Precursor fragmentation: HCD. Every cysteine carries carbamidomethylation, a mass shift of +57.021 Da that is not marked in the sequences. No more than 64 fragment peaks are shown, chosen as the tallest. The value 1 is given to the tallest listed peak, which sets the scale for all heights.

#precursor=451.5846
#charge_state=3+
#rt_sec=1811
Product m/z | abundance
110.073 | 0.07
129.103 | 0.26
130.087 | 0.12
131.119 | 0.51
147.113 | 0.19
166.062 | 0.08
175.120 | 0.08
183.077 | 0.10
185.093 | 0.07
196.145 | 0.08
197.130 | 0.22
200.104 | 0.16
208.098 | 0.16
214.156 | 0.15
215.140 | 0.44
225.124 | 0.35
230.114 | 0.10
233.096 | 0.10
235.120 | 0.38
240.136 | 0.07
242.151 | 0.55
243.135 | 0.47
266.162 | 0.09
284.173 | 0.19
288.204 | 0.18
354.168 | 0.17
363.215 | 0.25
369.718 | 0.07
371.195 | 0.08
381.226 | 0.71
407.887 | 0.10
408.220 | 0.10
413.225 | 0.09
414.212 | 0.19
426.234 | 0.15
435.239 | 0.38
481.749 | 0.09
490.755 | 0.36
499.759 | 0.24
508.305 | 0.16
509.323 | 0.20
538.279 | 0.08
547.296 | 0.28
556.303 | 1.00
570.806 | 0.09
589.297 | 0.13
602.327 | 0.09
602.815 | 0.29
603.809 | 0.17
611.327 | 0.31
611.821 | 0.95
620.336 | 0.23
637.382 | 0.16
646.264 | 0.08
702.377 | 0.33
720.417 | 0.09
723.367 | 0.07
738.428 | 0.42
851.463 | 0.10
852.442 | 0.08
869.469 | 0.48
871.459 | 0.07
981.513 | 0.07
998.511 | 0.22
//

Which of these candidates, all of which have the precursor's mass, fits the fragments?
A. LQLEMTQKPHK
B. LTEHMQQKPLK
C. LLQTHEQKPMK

Option A. Matched b and y ions per candidate: 14 for A, 4 for B and 5 for C.

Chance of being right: 0.99
Fragment matches:
* 556.303 = y9^2+
* 611.821 = y10-17^2+
* 381.226 = y3
* 242.151 = b2
* 869.469 = y7
* 243.135 = internal LE
* 215.140 = internal LE-28
* 738.428 = y6
* 435.239 = y7^2+
* 235.120 = internal PH
* 490.755 = y8-18^2+
* 225.124 = b2-17
* 611.327 = y10-18^2+
* 547.296 = y9-18^2+
* 129.103 = y1-18
* 363.215 = y3-18
* 499.759 = y8^2+
* 620.336 = y10^2+
* 998.511 = y8
* 509.323 = y4
* 284.173 = y2
* 147.113 = y1
* 637.382 = y5
* 214.156 = a2
* 426.234 = y7-18^2+
* 130.087 = y1-17
* 233.096 = internal MT
* 851.463 = y7-18
* 230.114 = internal TQ
* 720.417 = y6-18
* 266.162 = y2-18
* 371.195 = internal QLE
* 852.442 = y7-17
* 110.073 = immonium H
* 369.718 = y6^2+